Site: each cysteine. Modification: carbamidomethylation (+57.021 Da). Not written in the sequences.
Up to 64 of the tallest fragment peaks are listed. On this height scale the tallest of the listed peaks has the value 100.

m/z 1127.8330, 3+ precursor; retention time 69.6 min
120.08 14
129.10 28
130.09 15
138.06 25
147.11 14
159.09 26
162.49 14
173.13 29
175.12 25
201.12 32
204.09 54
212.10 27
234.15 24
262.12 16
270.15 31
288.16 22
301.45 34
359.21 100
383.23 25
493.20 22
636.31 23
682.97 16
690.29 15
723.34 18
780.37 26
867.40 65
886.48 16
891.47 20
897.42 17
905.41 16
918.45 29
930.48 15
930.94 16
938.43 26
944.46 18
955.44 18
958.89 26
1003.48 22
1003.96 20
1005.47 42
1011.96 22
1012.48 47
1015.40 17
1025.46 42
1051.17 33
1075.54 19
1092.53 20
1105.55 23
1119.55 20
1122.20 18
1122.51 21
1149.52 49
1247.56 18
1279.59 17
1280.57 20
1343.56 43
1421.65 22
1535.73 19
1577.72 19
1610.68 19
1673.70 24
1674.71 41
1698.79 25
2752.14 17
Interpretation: TVSLPSSCASSGTSCLISGWGNM[Oxidation]SASGSNYPSR [0.90]
Mods: oxidation on M23; Formula: C137H217N41O53S3; Intensity explained: 36%; Cleavages seen: 12 of 32; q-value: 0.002; Order not fixed by the main ion series: T1-V2, L4-I17, S18-W20, G21-M23, N29-Y30, P31-S32
Peak annotations: 175.12 (y(1)); 359.21 (y(3)); 636.31 (y(5)); 723.34 (y(6)); 780.37 (y(7)); 867.40 (y(8)); 938.43 (y(9)); 1025.46 (y(10)); 1343.56 (y(13)); 1673.70 (y(16)); 201.12 (b(2)); 288.16 (b(3)); 270.15 (b(3)-H2O); 383.23 (b(4)-H2O); 173.13 (a(2)); 159.09 (immonium W); 1674.71 (y(16) isotope)

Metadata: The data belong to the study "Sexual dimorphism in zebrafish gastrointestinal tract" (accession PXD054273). Material from Danio rerio was analysed. GI tract homogenized in 1% SDS with sonication; proteins run ~2 cm into 12% SDS-PAGE, in-gel reduction, alkylation and trypsin digestion; peptides extracted with formic acid/acetonitrile; label-free LC-MS/MS on Q Exactive HF. Recorded for this sample: material: gastrointestinal tract. Proteolysis was carried out with trypsin. Peptides were fragmented with HCD and the spectra were recorded on Q Exactive HF.